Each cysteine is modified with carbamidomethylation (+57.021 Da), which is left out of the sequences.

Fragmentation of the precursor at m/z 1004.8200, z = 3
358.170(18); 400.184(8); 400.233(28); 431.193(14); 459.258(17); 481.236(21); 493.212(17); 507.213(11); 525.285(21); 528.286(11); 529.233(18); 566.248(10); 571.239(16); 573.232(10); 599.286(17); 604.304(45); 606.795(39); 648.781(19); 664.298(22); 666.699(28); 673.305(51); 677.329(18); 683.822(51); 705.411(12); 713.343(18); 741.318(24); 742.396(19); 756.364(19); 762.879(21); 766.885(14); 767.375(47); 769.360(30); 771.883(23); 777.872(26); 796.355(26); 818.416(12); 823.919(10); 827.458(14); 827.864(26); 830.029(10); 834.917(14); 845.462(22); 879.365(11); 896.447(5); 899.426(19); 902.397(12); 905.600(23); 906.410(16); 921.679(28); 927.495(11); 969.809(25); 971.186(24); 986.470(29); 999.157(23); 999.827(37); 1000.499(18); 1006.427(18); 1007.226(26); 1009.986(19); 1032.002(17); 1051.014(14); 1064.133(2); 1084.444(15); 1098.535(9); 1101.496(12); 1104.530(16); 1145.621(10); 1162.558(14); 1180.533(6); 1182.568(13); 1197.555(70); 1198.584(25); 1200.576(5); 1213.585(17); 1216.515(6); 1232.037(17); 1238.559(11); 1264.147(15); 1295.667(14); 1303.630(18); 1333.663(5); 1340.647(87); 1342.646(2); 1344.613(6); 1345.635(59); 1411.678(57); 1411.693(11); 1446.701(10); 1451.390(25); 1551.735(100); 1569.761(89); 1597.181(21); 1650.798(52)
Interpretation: ELILEHQDAYQAGTVFPDAFYPSICK, fairly high
Modifications: only the fixed ones
Molecular formula: C138H202N32O42S
Calculated mass: 3011.4375 Da
Error: +0.2 ppm
Intensity explained: 38%
Source protein: Phosphatidylinositol-glycan-specific phospholipase D (Gpld1, O70362)
Position in protein: 51-76
Taxon: Mus musculus
Observed mass: 3011.438 Da
Residues whose order the peaks leave open: E1-Y10, G13-T14, P17-F20, P22-K26
Peak labels: 358.170 internal QAGT, 431.193 internal FPDA, 481.236 b8-NH3++, 599.286 y10++, 604.304 y5+, 606.795 b10++, 664.298 y11-NH3++, 713.343 y12-H2O++, 767.375 y6+, 834.917 b15++, 845.462 b7-H2O+, 896.447 y7-H2O+, 899.426 b16-H2O++, 999.157 precursor-NH3+++, 1180.533 y10-NH3+, 1197.555 y10+, 1340.647 b11+, 1344.613 y11+, 1411.678 b12+, 1551.735 b14-H2O+, 1569.761 b14+, 1650.798 b15-H2O+

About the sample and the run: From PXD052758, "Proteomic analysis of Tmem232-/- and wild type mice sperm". Biological source: Mus musculus. The digest was prepared with trypsin. Mass spectrometer used: timsTOF Pro. These are deconvoluted peaks, so an ion of higher charge, the precursor included, can appear at its 1+ m/z.